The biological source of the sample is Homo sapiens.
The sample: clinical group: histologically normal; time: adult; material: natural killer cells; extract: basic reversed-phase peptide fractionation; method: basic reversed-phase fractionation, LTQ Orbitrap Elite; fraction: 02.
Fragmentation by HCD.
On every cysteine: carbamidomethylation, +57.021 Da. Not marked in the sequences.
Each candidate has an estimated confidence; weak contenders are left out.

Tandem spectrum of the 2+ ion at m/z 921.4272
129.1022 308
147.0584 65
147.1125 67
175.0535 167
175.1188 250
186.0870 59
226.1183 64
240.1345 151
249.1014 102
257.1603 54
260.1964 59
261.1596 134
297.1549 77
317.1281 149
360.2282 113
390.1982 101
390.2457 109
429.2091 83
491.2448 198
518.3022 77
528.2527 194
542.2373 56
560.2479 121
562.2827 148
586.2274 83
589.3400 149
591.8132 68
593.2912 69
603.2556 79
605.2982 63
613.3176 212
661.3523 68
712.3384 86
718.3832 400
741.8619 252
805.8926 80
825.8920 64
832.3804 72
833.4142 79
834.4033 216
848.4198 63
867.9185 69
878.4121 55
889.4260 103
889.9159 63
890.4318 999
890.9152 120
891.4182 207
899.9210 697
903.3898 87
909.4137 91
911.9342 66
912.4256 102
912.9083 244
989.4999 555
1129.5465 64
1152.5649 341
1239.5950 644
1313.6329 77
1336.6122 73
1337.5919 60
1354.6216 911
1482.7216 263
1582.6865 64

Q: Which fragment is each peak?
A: y1 = 175.12, y3 = 390.25, y4 = 518.30, y5 = 589.34, y6 = 718.38, y7 = 833.41, y8 = 890.43, y9 = 989.50, y10 = 1152.56, y11 = 1239.60, y12 = 1354.62, y13 = 1482.72, y13²⁺ = 741.86, y14²⁺ = 805.89, y15²⁺ = 834.40, b1 = 175.05, b5 = 603.26, y12-H2O = 1336.61, y12-NH3 = 1337.59, y15-NH3²⁺ = 825.89, b5-NH3 = 586.23, a1 = 147.06, p-H2O²⁺ = 912.43, p-NH3²⁺ = 912.91, GQ internal = 186.09, QK internal = 257.16, GQKD internal = 429.21

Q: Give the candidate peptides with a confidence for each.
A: (carb)-MGQKDSYVGDEAQSKR (secure)

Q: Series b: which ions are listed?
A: b1 and b5.